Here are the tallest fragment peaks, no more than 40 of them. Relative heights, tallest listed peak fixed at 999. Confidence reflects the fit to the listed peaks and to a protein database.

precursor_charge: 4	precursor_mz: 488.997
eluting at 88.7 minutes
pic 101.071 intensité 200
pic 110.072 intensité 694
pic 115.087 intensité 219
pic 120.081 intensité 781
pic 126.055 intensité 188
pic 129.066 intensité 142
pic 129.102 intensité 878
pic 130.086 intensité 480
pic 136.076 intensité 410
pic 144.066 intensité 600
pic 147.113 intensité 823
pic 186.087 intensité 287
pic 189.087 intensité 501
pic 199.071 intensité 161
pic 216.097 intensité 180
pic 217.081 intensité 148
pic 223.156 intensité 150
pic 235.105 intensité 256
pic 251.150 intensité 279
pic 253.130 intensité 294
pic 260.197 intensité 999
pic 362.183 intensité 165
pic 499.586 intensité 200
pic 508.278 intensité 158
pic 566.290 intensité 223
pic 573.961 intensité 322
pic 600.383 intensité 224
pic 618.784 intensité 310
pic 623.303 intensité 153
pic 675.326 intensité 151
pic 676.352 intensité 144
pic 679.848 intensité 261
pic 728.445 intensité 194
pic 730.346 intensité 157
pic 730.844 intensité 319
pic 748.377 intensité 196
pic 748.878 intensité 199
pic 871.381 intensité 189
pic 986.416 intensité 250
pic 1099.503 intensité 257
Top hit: DTQLHLDDALRGQDDLK - confident
Modifications: none | Matched intensity: 47% | Bonds covered: 8 of 16 | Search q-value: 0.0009 | Organism: Mus musculus
Peak annotations:
- 260.197: y2
- 129.102: y1-H2O
- 147.113: y1
- 110.072: imm(H)
- 189.087: a2
- 130.086: y1-NH3
- 679.848: y12 2+
- 101.071: imm(Q)
- 748.878: y13 2+ iso1
- 748.377: y13 2+
- 199.071: b2-H2O
- 508.278: y9 2+
- 623.303: y11 2+
- 675.326: y6
- 217.081: b2

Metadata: The analysed material came from Mus musculus. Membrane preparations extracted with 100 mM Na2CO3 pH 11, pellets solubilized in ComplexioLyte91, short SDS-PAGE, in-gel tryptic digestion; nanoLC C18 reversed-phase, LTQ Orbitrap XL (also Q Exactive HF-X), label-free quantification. Conditions of this sample: genotype: wild type; material: skeletal muscle; extract: integral membrane fraction (carbonate-extracted); time: adult. Digest: trypsin.